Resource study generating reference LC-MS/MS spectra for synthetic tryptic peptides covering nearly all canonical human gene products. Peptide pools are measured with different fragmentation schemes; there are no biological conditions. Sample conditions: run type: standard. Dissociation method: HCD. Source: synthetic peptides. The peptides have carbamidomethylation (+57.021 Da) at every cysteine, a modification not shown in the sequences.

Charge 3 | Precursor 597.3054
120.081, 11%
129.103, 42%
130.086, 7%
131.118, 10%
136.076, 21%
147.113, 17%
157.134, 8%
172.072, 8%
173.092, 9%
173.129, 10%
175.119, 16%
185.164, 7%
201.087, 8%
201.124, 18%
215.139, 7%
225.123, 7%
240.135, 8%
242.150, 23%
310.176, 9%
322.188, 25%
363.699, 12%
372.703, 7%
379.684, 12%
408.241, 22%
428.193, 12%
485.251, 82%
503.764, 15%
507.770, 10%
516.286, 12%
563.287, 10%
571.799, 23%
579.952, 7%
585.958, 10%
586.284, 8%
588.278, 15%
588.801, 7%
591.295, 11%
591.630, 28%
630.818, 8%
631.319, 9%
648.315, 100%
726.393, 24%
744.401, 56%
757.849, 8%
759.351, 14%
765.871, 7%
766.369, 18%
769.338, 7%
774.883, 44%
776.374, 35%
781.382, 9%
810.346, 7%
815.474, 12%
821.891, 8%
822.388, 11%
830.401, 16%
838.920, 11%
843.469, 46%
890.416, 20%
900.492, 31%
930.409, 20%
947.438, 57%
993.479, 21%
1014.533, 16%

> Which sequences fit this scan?
LQARSSTVGNQYYFR
Chance of being right: 99%

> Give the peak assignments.
175.12: y1 +R, 322.19: y2 +F, 485.25: y3 +Y, 648.32: y4 +Y, 776.37: y5 +Q, 890.42: y6 +N, 947.44: y7 +G, 774.88: y13²⁺, 242.15: b2 +LQ, 744.40: b7, 372.70: b7²⁺, 843.47: b8 +V, 900.49: b9 +G, 1014.53: b10 +N, 507.77: b10²⁺, 571.80: b11²⁺ +Q, 759.35: y5-NH3, 930.41: y7-NH3, 765.87: y13-H2O²⁺, 766.37: y13-NH3²⁺, 830.40: y14-NH3²⁺, 225.12: b2-NH3, 726.39: b7-H2O, 363.70: b7-H2O²⁺, 563.29: b11-NH3²⁺, 815.47: a8, 591.63: precursor-NH3³⁺, 172.07: GN internal, 173.13: TV-CO internal, 201.12: TV internal, 120.08: imm. F, 136.08: imm. Y

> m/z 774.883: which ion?
mz=774.883; ion=y13²⁺; description=the last 13 residues (ARSSTVGNQYYFR), charge 2+

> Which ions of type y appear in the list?
y1, y2, y3, y4, y5, y6, y7 and y13.

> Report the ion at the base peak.
Ion y4 is the peak at m/z 648.315: the last 4 residues (YYFR), charge 1+.

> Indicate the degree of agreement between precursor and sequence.
The calculated m/z comes out at 597.3042, for an error of +2.0 ppm.